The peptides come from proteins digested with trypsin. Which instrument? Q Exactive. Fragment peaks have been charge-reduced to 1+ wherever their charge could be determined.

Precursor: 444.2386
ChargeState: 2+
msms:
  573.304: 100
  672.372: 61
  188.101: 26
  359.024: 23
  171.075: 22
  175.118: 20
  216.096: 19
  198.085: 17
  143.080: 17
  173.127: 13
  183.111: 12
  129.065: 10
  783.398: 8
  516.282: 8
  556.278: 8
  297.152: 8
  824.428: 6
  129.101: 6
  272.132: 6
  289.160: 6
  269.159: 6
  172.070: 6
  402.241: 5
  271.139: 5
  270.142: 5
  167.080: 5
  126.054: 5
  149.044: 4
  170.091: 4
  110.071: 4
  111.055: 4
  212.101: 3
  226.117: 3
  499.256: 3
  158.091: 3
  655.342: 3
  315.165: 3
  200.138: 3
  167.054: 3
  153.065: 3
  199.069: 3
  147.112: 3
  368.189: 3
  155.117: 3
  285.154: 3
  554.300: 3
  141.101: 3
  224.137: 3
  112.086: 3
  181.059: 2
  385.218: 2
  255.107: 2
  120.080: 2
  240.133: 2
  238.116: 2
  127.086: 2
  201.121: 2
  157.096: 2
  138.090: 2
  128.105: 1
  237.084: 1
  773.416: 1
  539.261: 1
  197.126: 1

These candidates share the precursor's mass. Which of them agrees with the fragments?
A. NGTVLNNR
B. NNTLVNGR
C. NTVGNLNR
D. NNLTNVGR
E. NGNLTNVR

C: NTVGNLNR. Counting the matched b and y ions gives 5 for A, 2 for B, 9 for C, 2 for D and 3 for E.

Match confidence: confident
Ion assignments: 175.118 y1 +R | 289.160 y2 +N | 402.241 y3 +L | 516.282 y4 +N | 573.304 y5 +G | 672.372 y6 +V | 773.416 y7 +T | 216.096 b2 +NT | 315.165 b3 +V | 158.091 y1-NH3 | 272.132 y2-NH3 | 385.218 y3-NH3 | 499.256 y4-NH3 | 556.278 y5-NH3 | 655.342 y6-NH3 | 198.085 b2-H2O | 199.069 b2-NH3 | 297.152 b3-H2O | 188.101 a2 | 129.101 internal-VG-CO | 157.096 internal-VG | 172.070 internal-GN | 173.127 internal-TV-CO | 183.111 internal-TV-H2O | 201.121 internal-TV | 271.139 internal-VGN | 285.154 internal-GNL | 112.086 immonium R-NH3